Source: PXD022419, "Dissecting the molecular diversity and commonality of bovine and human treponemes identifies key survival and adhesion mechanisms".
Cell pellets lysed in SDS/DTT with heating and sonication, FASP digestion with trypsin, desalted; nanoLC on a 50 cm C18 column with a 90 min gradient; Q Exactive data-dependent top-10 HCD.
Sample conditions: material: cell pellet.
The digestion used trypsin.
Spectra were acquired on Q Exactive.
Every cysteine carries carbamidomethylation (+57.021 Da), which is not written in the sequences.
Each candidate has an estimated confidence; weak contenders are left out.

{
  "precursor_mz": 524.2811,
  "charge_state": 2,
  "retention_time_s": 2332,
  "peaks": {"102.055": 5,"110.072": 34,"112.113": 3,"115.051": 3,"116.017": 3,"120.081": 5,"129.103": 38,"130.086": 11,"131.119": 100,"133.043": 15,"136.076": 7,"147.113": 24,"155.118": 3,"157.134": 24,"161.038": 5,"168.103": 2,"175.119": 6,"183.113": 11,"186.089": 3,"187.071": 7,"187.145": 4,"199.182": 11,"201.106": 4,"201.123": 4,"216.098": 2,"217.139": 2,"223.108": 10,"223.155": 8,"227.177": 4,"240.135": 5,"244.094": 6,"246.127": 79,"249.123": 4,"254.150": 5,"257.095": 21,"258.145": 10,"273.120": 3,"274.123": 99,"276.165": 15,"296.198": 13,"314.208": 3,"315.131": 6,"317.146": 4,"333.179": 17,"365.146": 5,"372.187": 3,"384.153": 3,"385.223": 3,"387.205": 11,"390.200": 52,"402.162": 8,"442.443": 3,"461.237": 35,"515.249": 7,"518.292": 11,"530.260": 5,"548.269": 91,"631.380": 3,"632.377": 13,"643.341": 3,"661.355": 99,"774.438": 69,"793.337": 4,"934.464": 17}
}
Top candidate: LCILSAGGEK (prob. 99%)
Modifications: only the fixed ones
Molecular formula: C44H78N12O15S
Theoretical neutral mass: 1046.5430 Da
Error: +4.4 ppm
Intensity explained: 70%
Cleavages seen: 8 of 9
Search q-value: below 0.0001
Measured neutral mass: 1046.548 Da
Order taken from the database: G8-E9
Peak identities: [(102.055, "Imm-E"), (115.051, "internal-GG"), (129.103, "y1-H2O"), (130.086, "y1-NH3"), (133.043, "Imm-C(cam)"), (147.113, "y1"), (183.113, "internal-LS-H2O"), (186.089, "internal-AGG"), (187.071, "internal-GE"), (199.182, "internal-IL-CO"), (201.123, "internal-LS"), (216.098, "internal-SAG"), (227.177, "internal-IL"), (244.094, "internal-GGE"), (246.127, "a2"), (258.145, "y2-H2O"), (273.120, "internal-SAGG"), (274.123, "b2"), (296.198, "internal-ILS-H2O"), (314.208, "internal-ILS"), (315.131, "internal-AGGE"), (333.179, "y3"), (372.187, "y4-H2O"), (387.205, "b3"), (390.200, "y4"), (461.237, "y5"), (530.260, "y6-H2O"), (548.269, "y6"), (643.341, "y7-H2O"), (661.355, "y7"), (774.438, "y8"), (934.464, "y9")]